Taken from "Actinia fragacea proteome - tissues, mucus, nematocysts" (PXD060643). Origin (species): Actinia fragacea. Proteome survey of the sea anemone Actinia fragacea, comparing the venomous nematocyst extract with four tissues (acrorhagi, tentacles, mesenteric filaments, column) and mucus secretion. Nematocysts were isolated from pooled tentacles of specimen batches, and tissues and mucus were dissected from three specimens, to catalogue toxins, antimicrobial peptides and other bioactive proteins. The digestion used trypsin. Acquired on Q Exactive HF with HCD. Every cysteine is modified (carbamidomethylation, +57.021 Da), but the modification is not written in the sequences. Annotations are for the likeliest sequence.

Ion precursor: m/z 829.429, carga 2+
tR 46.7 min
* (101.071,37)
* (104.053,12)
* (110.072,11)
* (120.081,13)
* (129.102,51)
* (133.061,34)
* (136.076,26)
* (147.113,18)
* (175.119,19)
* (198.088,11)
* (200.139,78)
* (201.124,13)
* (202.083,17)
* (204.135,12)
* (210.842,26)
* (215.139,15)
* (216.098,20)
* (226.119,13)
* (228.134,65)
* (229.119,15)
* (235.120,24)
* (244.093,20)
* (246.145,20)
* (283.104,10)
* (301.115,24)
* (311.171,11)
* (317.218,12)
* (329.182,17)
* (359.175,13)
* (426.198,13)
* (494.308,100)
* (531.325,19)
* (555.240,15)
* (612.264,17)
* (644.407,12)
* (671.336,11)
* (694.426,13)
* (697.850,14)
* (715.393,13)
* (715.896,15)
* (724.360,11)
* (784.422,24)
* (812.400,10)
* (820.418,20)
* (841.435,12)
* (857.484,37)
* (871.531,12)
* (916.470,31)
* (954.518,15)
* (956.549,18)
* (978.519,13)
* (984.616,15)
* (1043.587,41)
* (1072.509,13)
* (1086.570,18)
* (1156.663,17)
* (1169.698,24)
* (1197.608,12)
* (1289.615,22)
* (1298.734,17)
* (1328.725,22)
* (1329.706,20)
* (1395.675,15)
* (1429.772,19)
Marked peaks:
mz,ion
147.113,y1+ +K
494.308,y4+ +PHL
694.426,y6+ +SI
857.484,y7+ +Y
956.549,y8+ +V
1043.587,y9+ +S
1156.663,y10+ +L
1328.725,y12+ +GD
202.083,b2+ +SN
129.102,y1-H2O+
820.418,prec-H2O++
301.115,internal QGD
101.071,imm(Q)
110.072,imm(H)
136.076,imm(Y)
Top candidate: SNQGDLSVYSIPHLK
ID confidence: almost certain
Modifications: none | Elemental formula: C73H116N20O24 | Theoretical neutral mass: 1656.8471 Da | Intensity explained: 33% | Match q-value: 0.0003 | Source protein: Lethal(2) giant larvae protein homolog 1-like isoform X1 (LOC116296285, A0A6P8I5D4) | Order not fixed by the main ion series: S1-N2, G4-D5, S10-I11, P12-L14